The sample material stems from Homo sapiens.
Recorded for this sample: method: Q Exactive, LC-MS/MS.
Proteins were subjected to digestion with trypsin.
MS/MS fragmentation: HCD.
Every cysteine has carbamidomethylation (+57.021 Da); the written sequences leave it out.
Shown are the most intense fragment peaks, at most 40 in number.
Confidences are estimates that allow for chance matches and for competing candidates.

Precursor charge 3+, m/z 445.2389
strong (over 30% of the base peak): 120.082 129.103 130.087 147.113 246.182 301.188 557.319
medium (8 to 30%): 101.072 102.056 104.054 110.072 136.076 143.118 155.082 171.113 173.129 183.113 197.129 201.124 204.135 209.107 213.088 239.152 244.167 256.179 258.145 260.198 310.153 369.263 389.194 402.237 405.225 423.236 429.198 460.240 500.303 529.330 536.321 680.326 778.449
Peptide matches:
1. VRIMGPN(deam)YTPGK [99%]
Calculated monoisotopic mass: 1332.6860 Da | Precursor mass error: +6.6 ppm | Share of listed intensity explained: 60% | Organism: Homo sapiens
Marked peaks: y_1 (147.113) | y_2 (204.135) | y_3 (301.188) | y_4 (402.237) | y_6 (680.326) | y_7^2+ (389.194) | b_2 (256.179) | b_3 (369.263) | b_4 (500.303) | b_5 (557.319) | y_1-H2O (129.103) | y_1-NH3 (130.087) | b_2-NH3 (239.152) | a_5 (529.330) | internal GP (155.082) | internal PN(deam) (213.088) | imm. M (104.054) | imm. Y (136.076)